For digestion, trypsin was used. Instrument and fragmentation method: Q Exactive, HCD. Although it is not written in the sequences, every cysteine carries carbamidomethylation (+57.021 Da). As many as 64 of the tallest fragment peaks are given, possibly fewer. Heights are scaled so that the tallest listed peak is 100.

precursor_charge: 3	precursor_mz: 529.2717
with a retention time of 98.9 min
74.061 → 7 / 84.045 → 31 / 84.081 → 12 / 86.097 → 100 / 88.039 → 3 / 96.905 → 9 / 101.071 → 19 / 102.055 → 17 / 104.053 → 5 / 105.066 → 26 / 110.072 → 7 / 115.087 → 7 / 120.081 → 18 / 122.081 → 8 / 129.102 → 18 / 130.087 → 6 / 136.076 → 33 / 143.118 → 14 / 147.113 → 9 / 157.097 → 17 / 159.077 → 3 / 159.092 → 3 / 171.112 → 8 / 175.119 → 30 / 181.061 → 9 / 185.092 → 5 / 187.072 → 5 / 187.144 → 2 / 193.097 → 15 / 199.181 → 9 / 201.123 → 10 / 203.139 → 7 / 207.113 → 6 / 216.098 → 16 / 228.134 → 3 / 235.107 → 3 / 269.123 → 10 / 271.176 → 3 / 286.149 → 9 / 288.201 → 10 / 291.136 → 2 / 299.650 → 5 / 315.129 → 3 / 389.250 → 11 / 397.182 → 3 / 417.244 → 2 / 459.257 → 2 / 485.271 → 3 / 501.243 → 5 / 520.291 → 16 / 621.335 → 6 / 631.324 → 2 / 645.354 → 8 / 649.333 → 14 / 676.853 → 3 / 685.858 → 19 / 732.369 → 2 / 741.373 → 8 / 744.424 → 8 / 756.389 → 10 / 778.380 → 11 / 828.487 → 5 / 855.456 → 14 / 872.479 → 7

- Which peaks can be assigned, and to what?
  175.12 → y1 +R
288.20 → y2 +L
389.25 → y3 +T
520.29 → y4 +M
649.33 → y5 +E
778.38 → y6 +E
621.34 → y10++
685.86 → y11++ +E
216.10 → b2 +SQ
501.24 → b4 +ER
299.65 → b5++ +P
271.18 → y2-NH3
631.32 → y5-H2O
676.85 → y11-H2O++
741.37 → y12-NH3++
291.14 → b5-NH3++
74.06 → imm(T)
84.05 → imm(E-H2O)
86.10 → imm(L/I)
101.07 → imm(Q)
102.06 → imm(E)
104.05 → imm(M)

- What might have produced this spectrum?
  #1 SQERPPLEEMTLR	99%

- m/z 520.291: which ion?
  That peak, m/z 520.291, is y4: the last 4 residues (MTLR), charge 1+.